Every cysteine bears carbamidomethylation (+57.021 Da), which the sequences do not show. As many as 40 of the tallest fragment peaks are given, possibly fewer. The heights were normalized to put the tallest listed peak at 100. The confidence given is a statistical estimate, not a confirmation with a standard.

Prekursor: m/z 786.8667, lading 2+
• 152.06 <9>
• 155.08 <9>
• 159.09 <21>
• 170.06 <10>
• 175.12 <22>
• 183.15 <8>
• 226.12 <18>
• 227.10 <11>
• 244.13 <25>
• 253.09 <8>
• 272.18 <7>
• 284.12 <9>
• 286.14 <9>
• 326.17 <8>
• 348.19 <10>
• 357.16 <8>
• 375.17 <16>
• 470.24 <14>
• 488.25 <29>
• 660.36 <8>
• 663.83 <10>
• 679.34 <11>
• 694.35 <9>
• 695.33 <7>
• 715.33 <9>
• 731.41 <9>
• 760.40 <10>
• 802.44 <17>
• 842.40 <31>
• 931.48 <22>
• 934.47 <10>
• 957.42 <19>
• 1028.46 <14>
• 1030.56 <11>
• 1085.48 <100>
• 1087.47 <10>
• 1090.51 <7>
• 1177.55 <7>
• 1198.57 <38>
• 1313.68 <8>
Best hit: MDKIGADFFNCVR
Estimated probability: 99%
Could also be: n/a
Modified residues: only the fixed ones
Molecular formula: C68H105N19O20S2
Precursor error: -2.3 ppm
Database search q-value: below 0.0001
Protein's organism: Ruegeria pomeroyi
Neutral mass: 1571.719 Da
Order taken from the database: M1-D2, F9-V12
Peak annotations: {"y1": 175.12, "int DK": 244.13, "b3": 375.17, "b4-H2O": 470.24, "b4": 488.25, "y11++": 663.83, "y5": 695.33, "y6": 842.40, "y7": 957.42, "y8": 1028.46, "y9": 1085.48, "y10": 1198.57}

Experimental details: The study's record names Alteromonas macleodii and Ruegeria pomeroyi DSS-3. Conditions of this sample: strain: DSS-3; material: cells; medium: glucose + acetate. Enzyme: trypsin. Instrument for these spectra: Orbitrap Fusion.